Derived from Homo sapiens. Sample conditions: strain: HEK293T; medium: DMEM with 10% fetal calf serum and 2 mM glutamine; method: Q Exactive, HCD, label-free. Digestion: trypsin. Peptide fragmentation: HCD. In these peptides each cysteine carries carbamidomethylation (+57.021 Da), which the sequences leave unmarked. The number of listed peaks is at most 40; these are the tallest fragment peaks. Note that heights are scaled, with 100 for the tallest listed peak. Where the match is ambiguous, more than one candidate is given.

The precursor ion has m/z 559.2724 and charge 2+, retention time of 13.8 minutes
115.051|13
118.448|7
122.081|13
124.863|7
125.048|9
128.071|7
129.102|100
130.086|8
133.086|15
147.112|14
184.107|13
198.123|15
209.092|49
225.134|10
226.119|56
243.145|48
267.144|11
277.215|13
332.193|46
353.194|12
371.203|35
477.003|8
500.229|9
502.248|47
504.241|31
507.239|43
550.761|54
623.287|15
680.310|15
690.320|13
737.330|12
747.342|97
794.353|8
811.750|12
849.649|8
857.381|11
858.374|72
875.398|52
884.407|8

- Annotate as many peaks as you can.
  147.112 (y1); 332.193 (y3); 504.241 (y5); 690.320 (y6); 747.342 (y7); 875.398 (y8); 502.248 (y9 2+); 243.145 (b2); 371.203 (b3); 129.102 (y1-H2O); 130.086 (y1-NH3); 857.381 (y8-H2O); 858.374 (y8-NH3); 225.134 (b2-H2O); 226.119 (b2-NH3); 353.194 (b3-H2O); 550.761 (precursor-NH3 2+)

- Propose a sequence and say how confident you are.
  NKQGWGDGQK
Probability: 99%
Lower-ranked matches: none in contention